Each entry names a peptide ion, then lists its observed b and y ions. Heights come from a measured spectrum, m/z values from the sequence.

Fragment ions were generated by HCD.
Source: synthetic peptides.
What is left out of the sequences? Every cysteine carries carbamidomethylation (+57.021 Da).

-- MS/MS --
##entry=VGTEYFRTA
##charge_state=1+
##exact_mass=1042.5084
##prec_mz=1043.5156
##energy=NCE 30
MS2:
"258.145","13" = b3
"347.204","12" = y3
"387.187","29" = b4
"494.272","10" = y4
"550.251","20" = b5
"657.336","100" = y5
"697.319","18" = b6
"853.420","90" = b7
"887.426","13" = y7
"954.468","33" = b8

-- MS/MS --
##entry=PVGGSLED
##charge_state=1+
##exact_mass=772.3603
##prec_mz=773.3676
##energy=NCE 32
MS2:
"197.128","79" = b2
"254.150","65" = b3
"311.171","100" = b4
"398.203","81" = b5
"511.287","55" = b6
"640.330","55" = b7

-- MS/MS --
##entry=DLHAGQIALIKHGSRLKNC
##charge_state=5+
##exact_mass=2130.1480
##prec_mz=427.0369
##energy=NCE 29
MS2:
"179.048","40" = y1
"229.118","2" = b2
"293.091","6" = y2
"311.651","4" = b6++
"324.500","7" = y8+++
"366.177","26" = b3
"367.198","7" = y9+++
"389.205","2" = y6++
"404.893","17" = y10+++
"417.716","16" = y7++
"437.214","15" = b4
"442.587","36" = y11+++
"460.253","3" = b9++
"466.266","83" = y12+++
"486.246","100" = y8++
"494.236","20" = b5
"503.961","8" = y13+++
"534.270","3" = y4
"550.293","61" = y9++
"589.333","2" = y16+++
"606.835","49" = y10++
"622.294","41" = b6
"663.377","18" = y11++
"698.896","12" = y12++
"735.378","6" = b7
"777.404","3" = y6
"834.425","20" = y7
"971.484","16" = y8
"1099.579","2" = y9

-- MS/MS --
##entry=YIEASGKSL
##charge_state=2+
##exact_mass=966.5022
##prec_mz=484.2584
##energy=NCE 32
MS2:
"132.102","16" = y1
"219.134","11" = y2
"277.155","45" = b2
"347.229","20" = y3
"404.250","24" = y4
"406.197","9" = b3
"491.282","40" = y5
"562.320","44" = y6
"691.362","100" = y7
"804.446","16" = y8
"836.415","4" = b8